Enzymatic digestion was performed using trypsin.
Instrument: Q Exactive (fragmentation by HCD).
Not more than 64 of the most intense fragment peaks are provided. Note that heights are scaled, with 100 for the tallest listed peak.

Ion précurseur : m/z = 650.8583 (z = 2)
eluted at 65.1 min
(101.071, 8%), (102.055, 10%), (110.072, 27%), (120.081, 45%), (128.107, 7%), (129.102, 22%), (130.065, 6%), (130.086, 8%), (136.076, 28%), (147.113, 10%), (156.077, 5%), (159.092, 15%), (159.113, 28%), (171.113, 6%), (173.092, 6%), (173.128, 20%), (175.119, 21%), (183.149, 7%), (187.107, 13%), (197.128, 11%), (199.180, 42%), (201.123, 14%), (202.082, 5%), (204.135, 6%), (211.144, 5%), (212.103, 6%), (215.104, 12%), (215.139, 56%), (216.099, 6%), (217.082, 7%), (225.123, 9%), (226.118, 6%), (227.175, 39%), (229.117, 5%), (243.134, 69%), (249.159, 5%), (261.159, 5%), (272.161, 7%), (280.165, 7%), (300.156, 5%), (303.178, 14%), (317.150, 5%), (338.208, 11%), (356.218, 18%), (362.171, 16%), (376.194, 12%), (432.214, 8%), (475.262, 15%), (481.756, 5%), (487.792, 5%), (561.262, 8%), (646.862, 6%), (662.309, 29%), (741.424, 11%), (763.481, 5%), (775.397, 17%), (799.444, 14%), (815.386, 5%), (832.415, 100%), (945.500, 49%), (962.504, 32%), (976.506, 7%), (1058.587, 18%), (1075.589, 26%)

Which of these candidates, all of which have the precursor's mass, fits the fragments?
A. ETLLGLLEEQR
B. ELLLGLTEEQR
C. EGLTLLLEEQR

The answer is B, ELLLGLTEEQR.

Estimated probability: 0.99
Assignments: 175.119 -> y1 | 303.178 -> y2 | 561.262 -> y4 | 662.309 -> y5 | 775.397 -> y6 | 832.415 -> y7 | 945.500 -> y8 | 1058.587 -> y9 | 243.134 -> b2 | 356.218 -> b3 | 815.386 -> y7-17 | 225.123 -> b2-18 | 338.208 -> b3-18 | 102.055 -> a1 | 215.139 -> a2 | 171.113 -> int LG | 199.180 -> int LL-28 | 227.175 -> int LL | 272.161 -> int GLT | 101.071 -> imm. Q